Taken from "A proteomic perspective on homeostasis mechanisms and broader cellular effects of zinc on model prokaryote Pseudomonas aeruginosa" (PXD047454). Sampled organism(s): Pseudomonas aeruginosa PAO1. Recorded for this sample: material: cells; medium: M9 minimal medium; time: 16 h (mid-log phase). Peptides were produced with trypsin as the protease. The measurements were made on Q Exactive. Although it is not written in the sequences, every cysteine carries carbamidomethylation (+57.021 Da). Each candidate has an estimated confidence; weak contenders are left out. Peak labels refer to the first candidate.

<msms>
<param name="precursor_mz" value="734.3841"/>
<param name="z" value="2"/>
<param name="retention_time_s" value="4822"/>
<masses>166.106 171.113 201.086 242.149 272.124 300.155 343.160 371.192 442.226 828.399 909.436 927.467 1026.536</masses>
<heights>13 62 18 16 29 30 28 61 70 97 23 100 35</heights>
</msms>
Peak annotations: y7 at 828.399, y8 +V at 927.467, y9 +V at 1026.536, b2 +VA at 171.113, b3 +E at 300.155, b4 +A at 371.192, b5 +A at 442.226, internal-AE at 201.086, internal-AAV at 242.149, internal-AEA at 272.124, internal-AEAA at 343.160
First choice: VAEAAVVGMQHDIK [fairly confident]
Modified residues: none | Mass error: -1.0 ppm | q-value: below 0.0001 | Protein: Acetyl-coenzyme A synthetase 1 (acsA1, Q9I558) | Location: 542-555 | Taxon: Pseudomonas aeruginosa | Observed mass: 1466.754 Da | Order not shown by the fragments: V1-A2, G8-K14